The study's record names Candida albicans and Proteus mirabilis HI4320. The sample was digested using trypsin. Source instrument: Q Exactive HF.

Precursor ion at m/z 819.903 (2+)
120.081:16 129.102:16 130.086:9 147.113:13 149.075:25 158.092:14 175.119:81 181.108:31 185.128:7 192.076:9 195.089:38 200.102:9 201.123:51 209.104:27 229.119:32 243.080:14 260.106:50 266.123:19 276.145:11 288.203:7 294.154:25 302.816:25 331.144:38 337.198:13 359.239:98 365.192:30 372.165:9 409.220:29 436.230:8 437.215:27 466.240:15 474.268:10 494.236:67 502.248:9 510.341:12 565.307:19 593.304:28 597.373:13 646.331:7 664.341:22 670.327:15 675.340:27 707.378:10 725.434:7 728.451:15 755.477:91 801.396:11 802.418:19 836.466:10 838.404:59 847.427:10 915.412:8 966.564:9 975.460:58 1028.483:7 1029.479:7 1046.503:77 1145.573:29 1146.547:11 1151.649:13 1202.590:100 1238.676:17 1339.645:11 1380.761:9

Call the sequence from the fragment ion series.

The precursor sits at m/z 819.903 with charge 2+, so the neutral mass is 1637.791 Da.

Reading the y ions from the C-terminus, with water plus a proton (19.018) as the start:
y1 175.119: +156.101 = R
y2 288.203: +113.084 = L/I
y3 359.239: +71.036 = A
y4 474.268: +115.029 = D
y6 675.340: +201.072 = a mass that would fit N + S
y7 838.404: +163.064 = Y
y8 975.460: +137.056 = H
y9 1046.503: +71.043 = A
y10 1145.573: +99.070 = V
y11 1202.590: +57.017 = G
y12 1339.645: +137.055 = H
Spacing between the final y ion and MH+: 299.15 = a mass that would fit L/I + W

The b ladder begins at 1.007 (a proton) and is read from the N-terminus:
b2 229.119: +228.112 = a mass that would fit D + L/I, or E + V, or M + P
b4 437.215: +208.096 = a mass that would fit A + H
b5 494.236: +57.021 = G
b6 593.304: +99.068 = V
b7 664.341: +71.037 = A
b8 801.396: +137.055 = H

Given the precursor mass, the b ion at 229.119 and the y ion at 1339.645 break bonds that are 71.04 apart: A

Sequence with mass gaps: <gap 228.112>AHGVAHY<gap 201.072>DALR. L stands for leucine or isoleucine, which have the same mass.

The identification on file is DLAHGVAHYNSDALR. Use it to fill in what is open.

Gap 228.112 -> DL (228.111)
Gap 201.072 -> NS (201.075)
Peptide mass: 1637.791 Da (calculated).

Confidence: confident
Ions assigned: 158.092 y1-NH3+ | 175.119 y1+ | 181.108 int(AH-CO) | 185.128 int(LA) | 195.089 int(HG) | 201.123 a2+ | 209.104 int(AH) | 229.119 b2+ | 266.123 int(AHG) | 288.203 y2+ | 294.154 int(HGV) | 359.239 y3+ | 365.192 int(AHGV) | 372.165 int(AHY) | 409.220 a4+ | 437.215 b4+ | 466.240 a5+ | 474.268 y4+ | 494.236 b5+ | 565.307 a6+ | 593.304 b6+ | 646.331 b7-H2O+ | 664.341 b7+ | 670.327 y12++ | 675.340 y6+ | 801.396 b8+ | 838.404 y7+ | 975.460 y8+ | 1028.483 y9-H2O+ | 1029.479 y9-NH3+ | 1046.503 y9+ | 1145.573 y10+ | 1202.590 y11+ | 1339.645 y12+
Looks chimeric with: MQAASGQLQQSHLLK [z=2] - 147.113 y1+ | 260.106 b2+ | 331.144 b3+ | 510.341 y4+ | 597.373 y5+ | 725.434 y6+ | 1151.649 y10+ | 1238.676 y11+ | 1380.761 y13+